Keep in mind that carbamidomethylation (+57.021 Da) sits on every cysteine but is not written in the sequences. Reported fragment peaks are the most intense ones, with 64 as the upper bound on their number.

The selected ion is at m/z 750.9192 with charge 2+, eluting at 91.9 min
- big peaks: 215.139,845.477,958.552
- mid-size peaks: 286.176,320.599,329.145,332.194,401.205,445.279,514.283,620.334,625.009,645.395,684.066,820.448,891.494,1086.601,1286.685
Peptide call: TIAEQLAEK[Lactyl]INAK
Conf.: 90%
Modified residues: lactylation on K9 | Precursor mass error: +2.9 ppm | Bond coverage: 8 of 12 | Protein's organism: Homo sapiens | Neutral mass: 1499.824 Da | Order not shown by the fragments: T1-I2, A7-E8, N11-K13
Marked peaks:
- y3, 332.194
- y4, 445.279
- y5, 645.395
- y7, 845.477
- y8, 958.552
- y9, 1086.601
- y11, 1286.685
- b2, 215.139
- b3, 286.176
- int(AEQ), 329.145
- int(AEK[Lactyl]), 401.205

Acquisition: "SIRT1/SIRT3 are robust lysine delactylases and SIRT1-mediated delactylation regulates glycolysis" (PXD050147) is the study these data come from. The sample is from Homo sapiens. The sample: strain: HepG2; material: cells; health: hepatoblastoma; genotype: wild type; extract: lysine lactylation peptide enrichment (pan anti-Kla). Digestion of the proteins employed trypsin. These are HCD spectra acquired on Q Exactive HF.